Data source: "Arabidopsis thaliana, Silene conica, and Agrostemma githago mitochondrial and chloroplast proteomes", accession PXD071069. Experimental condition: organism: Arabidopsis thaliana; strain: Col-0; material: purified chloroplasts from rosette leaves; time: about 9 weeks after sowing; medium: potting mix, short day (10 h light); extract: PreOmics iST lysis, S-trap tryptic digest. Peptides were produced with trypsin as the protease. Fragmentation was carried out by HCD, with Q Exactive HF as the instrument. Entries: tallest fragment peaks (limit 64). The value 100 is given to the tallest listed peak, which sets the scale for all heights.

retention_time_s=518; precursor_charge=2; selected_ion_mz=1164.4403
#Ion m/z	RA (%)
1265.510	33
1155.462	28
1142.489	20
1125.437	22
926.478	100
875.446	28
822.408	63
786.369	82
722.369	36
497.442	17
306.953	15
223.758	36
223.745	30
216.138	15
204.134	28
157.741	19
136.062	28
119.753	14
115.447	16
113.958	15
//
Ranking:
#1 FGGGGGGGDGNDDGGEDDKEESDGK	0.60
#2 anything else	0.40
Observed mass: 2326.866 Da
Peaks accounted for: [(204.134, "y2"), (1265.510, "y12")]